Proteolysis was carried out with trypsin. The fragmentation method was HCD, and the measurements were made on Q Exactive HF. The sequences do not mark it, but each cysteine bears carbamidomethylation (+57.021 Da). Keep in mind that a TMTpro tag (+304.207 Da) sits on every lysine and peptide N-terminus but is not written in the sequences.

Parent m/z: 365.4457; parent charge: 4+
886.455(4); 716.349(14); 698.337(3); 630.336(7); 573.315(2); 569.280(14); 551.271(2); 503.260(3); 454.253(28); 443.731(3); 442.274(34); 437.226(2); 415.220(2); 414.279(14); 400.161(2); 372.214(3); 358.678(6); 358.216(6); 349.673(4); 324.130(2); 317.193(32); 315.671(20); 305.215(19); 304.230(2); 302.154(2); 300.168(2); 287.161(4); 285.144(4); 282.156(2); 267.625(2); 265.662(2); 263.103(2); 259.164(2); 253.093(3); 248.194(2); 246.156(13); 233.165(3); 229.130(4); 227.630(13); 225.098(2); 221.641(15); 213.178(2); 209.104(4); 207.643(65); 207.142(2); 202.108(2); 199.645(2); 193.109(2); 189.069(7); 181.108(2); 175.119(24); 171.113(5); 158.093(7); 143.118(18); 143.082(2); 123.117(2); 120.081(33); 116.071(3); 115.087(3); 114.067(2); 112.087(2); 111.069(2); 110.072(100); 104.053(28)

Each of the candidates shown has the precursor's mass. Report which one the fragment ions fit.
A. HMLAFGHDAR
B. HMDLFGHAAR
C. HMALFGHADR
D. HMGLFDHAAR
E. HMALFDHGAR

HMGLFDHAAR, option D. Matched b and y ions stand at 8 for A, 12 for B, 7 for C, 20 for D and 8 for E.

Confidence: secure, 99%
Explained peaks:
mz,ion
104.053,imm M
110.072,imm H
112.087,imm R-NH3
115.087,int AA-CO
120.081,imm F
143.082,int AA
143.118,int GL-CO
158.093,y1-NH3
171.113,int GL
175.119,y1
181.108,int HA-CO
189.069,int MG
209.104,int HA
221.641,b1 2+
225.098,int DH-CO
227.630,y4 2+
229.130,y2-NH3
246.156,y2
253.093,int DH
263.103,int FD
285.144,y5 2+
287.161,b2 2+
300.168,y3-NH3
302.154,int MGL
305.215,tag ion
315.671,b3 2+
317.193,y3
324.130,int DHA
349.673,y6-H2O 2+
358.678,y6 2+
372.214,b4 2+
400.161,int FDH
414.279,a1
415.220,y7 2+
437.226,y4-NH3
442.274,b1
443.731,y8 2+
454.253,y4
503.260,b6 2+
551.271,y5-H2O
569.280,y5
573.315,b2
630.336,b3
698.337,y6-H2O
716.349,y6
886.455,y8